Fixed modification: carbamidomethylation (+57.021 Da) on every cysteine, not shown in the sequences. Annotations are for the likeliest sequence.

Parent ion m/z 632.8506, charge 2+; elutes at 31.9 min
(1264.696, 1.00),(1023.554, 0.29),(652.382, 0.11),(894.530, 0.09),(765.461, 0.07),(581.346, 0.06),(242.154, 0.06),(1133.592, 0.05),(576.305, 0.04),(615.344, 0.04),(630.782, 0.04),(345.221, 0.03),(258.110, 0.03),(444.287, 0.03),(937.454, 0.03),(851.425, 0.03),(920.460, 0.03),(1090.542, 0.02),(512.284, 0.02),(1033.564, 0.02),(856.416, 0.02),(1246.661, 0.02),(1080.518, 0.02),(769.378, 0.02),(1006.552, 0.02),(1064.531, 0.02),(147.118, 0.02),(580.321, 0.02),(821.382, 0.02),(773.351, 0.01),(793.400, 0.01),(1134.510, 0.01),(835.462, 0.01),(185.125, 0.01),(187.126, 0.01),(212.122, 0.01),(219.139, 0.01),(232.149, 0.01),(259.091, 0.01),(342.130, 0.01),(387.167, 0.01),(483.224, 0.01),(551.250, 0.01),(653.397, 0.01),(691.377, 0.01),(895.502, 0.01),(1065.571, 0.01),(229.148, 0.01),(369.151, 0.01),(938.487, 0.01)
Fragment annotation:
m/z 345.221: y3+ +IGR
m/z 444.287: y4+ +V
m/z 581.346: y5+ +H
m/z 652.382: y6+ +A
m/z 765.461: y7+ +I
m/z 894.530: y8+ +E
m/z 1023.554: y9+ +E
m/z 512.284: y9++
m/z 576.305: y10++ +Q
m/z 242.154: b2+ +IQ
m/z 821.382: b7+
m/z 920.460: b8+ +V
m/z 1033.564: b9+ +I
m/z 1090.542: b10+ +G
m/z 1006.552: y9-NH3+
m/z 1133.592: y10-H2O+
m/z 1264.696: precursor+
Possible sequences:
1. IQEEIAHVIGR | high, 99%
Elemental formula: C55H93N17O17
Mass error: -5.4 ppm
Intensity explained: 78%
Bonds covered: 10 of 10

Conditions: Proteins were proteolysed with trypsin.